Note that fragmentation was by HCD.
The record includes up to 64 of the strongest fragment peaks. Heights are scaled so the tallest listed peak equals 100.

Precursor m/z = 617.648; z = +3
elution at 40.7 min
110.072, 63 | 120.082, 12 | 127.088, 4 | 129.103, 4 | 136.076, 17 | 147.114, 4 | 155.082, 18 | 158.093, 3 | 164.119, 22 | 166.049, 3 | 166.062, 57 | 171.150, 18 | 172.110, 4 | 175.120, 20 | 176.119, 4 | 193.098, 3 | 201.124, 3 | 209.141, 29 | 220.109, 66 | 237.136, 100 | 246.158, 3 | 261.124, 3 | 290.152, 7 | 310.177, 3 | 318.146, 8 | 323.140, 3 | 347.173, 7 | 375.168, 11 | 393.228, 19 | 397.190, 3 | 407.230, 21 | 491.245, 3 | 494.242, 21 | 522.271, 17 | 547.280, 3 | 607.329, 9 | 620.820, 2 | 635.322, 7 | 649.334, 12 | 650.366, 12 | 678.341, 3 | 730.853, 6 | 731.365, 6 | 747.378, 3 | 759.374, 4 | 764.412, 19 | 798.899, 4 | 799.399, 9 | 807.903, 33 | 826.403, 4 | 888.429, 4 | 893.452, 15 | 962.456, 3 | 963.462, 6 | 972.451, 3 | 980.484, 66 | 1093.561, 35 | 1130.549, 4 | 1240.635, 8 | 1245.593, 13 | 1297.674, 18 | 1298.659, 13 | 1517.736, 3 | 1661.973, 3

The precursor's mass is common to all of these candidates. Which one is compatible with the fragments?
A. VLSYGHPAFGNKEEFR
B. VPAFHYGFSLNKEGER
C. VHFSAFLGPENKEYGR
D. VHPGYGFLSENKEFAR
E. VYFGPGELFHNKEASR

Answer: D

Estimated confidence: 0.99
Ions assigned:
b2	237.136
y8	980.484
imm H	110.072
y9	1093.561
y14^2	807.903
a2	209.141
y1	175.120
y6	764.412
y3	393.228
internal-PG	155.082
y11	1297.674
imm Y	136.076
y4	522.271
y7	893.452
imm F	120.082
y5	650.366
y11^2	649.334
internal-PGYG	375.168
y14-NH3^2	799.399
internal-PGY	318.146
y10	1240.635
internal-PGYGFL	635.322
y8-NH3	963.462
y12^2	730.853
y13^2	759.374
internal-PG-CO	127.088
y14-H2O^2	798.899
y13	1517.736
y6-NH3	747.378
y9^2	547.280
y2	246.158
internal-LS	201.124
y1-NH3	158.093
y10^2	620.820